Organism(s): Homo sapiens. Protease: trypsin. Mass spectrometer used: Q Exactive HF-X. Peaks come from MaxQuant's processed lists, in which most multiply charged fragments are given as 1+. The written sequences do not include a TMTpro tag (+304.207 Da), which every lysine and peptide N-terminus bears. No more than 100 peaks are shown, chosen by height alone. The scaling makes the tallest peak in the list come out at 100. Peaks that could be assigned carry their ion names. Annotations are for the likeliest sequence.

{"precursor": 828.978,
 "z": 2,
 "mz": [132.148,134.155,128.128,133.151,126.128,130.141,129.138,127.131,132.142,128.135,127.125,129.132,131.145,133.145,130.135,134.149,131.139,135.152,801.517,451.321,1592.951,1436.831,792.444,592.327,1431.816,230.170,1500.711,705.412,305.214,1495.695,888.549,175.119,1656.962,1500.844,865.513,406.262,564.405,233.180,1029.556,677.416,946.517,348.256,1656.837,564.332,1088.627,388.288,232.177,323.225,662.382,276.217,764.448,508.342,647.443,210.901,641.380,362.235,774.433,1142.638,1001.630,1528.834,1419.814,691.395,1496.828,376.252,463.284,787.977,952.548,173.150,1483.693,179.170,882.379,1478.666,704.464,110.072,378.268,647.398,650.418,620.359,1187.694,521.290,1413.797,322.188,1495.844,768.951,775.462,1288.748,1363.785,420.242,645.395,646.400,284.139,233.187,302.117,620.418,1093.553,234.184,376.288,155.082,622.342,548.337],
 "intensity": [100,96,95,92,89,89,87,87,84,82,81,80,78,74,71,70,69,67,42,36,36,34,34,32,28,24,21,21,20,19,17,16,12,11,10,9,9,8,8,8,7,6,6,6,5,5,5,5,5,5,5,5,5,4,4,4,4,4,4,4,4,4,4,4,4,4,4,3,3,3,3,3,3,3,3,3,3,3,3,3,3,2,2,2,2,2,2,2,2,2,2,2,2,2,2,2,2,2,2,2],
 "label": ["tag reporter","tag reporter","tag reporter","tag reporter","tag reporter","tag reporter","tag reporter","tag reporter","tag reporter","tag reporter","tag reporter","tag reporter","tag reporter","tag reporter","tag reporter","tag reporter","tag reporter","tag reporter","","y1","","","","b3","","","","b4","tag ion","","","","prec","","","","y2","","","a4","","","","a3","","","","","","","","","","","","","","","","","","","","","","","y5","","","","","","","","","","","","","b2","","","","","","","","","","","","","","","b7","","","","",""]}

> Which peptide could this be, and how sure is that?
SEAIMEQLK [0.95]